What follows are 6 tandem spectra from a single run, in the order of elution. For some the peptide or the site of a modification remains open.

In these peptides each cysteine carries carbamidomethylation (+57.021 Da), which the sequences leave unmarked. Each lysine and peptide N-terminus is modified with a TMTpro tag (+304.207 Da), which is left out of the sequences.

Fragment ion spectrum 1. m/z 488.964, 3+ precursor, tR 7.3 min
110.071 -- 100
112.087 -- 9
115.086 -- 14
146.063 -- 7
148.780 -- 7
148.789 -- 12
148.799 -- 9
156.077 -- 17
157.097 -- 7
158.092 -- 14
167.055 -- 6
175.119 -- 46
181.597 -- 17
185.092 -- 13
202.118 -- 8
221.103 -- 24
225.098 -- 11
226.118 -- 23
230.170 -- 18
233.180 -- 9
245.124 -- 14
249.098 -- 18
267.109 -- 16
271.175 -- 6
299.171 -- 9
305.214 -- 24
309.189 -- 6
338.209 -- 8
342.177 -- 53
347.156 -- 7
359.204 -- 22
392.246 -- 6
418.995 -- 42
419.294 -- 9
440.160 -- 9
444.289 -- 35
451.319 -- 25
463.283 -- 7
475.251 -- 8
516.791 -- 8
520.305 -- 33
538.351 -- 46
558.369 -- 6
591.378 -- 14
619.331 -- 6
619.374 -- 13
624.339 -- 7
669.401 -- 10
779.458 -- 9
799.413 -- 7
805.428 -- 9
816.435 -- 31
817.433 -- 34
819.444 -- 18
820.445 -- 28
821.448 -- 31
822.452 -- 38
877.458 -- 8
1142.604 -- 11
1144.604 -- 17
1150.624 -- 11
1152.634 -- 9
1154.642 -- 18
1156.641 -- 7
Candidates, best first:
  RPQPSGSK [leaning]
What each peak is: {"451.319": "y1", "538.351": "y2", "779.458": "y5", "558.369": "b2", "392.246": "b4^2+", "271.175": "b2-17^2+", "669.401": "b3-17", "112.087": "imm(R-17)", "305.214": "intact tag"}

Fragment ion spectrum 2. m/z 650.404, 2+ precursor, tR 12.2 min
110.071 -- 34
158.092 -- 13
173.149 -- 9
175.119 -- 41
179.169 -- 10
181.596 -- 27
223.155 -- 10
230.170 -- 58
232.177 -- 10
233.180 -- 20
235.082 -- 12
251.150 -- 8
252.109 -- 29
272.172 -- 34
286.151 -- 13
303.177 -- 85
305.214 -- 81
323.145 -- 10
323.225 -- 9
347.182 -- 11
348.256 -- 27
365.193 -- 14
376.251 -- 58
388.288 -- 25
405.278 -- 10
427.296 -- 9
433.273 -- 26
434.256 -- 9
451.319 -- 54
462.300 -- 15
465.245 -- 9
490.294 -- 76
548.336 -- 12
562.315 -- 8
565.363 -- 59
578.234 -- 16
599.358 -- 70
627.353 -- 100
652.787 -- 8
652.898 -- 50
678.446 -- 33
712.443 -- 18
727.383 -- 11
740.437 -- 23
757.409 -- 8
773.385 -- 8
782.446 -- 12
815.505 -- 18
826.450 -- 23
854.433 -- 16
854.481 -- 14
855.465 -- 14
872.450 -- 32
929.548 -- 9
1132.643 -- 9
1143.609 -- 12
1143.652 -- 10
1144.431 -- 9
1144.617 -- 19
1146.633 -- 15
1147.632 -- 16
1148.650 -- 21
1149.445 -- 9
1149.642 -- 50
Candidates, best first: none found

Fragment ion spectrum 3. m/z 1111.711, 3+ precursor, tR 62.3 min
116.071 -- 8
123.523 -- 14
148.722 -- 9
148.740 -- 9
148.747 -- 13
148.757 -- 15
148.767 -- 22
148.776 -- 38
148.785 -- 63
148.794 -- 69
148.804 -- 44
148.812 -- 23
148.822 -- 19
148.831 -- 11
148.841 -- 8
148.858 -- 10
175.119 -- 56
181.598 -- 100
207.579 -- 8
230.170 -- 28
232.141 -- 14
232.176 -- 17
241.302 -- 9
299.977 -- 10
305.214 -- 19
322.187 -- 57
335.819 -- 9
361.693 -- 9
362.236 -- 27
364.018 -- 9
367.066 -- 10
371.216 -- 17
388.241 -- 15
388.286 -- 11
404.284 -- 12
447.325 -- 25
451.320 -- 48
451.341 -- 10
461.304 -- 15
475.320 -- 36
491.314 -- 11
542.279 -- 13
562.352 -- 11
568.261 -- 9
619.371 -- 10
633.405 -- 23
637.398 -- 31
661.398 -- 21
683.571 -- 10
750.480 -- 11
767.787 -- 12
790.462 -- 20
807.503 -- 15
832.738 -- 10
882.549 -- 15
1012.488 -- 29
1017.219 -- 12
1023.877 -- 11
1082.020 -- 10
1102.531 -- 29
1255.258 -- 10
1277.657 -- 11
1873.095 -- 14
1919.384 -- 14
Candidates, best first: unidentified

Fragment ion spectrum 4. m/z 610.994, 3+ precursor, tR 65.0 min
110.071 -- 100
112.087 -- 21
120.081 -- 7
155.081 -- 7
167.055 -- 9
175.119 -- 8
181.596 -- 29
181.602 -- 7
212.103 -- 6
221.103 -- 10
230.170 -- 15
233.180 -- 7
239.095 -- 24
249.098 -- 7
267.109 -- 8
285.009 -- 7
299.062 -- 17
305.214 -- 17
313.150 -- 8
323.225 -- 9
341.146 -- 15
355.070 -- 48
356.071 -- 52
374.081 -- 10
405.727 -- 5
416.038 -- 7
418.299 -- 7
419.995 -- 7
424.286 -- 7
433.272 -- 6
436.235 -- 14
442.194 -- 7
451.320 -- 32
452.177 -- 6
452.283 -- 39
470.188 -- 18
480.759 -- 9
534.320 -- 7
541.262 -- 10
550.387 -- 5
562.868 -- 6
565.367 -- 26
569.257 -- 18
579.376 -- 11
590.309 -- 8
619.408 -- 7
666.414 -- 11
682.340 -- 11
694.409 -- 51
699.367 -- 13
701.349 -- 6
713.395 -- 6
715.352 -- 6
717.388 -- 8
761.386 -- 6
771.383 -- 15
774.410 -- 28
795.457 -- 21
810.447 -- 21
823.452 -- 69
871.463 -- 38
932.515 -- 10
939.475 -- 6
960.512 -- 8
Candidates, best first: no confident match

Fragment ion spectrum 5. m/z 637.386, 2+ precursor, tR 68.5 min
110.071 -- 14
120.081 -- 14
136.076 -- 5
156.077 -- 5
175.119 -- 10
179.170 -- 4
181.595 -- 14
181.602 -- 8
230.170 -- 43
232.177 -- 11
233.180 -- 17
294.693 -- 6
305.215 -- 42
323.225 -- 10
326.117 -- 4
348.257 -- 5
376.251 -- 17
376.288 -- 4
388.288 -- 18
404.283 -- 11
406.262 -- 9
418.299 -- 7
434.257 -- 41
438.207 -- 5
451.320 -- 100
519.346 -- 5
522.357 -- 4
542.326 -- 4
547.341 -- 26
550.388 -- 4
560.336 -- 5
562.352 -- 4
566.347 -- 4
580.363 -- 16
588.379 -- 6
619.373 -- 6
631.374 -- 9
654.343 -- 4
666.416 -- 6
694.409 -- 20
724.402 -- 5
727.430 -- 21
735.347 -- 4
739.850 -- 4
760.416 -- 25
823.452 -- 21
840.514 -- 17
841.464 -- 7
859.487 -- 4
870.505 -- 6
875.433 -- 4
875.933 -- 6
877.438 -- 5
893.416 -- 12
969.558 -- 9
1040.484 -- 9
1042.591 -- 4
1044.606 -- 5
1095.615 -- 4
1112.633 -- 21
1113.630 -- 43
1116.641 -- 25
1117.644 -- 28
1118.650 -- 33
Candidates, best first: unidentified

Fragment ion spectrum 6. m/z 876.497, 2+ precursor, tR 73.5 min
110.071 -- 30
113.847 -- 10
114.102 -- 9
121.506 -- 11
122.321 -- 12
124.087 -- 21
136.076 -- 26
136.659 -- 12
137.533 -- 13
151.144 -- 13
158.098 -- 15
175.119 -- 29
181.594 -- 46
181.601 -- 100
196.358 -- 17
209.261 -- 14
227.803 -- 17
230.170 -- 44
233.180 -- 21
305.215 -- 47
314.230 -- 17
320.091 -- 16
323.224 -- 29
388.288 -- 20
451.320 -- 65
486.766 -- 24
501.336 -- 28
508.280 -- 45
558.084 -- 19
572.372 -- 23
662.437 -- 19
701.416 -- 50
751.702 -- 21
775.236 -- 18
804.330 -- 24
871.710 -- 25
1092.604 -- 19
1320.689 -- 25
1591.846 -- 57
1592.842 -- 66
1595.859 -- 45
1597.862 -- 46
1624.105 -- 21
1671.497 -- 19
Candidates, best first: unidentified

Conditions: Species of origin: Mus musculus. Sample conditions: material: liver; mixed channels: liver from 8 mouse strains (129S1/SvImJ, A/J, C57BL/6J, CAST/EiJ, NOD/ShiLtJ, NZO/HlLtJ, PWK/PhJ, WSB/EiJ). Cleaved with trypsin. Which instrument and fragmentation? Orbitrap Eclipse and HCD.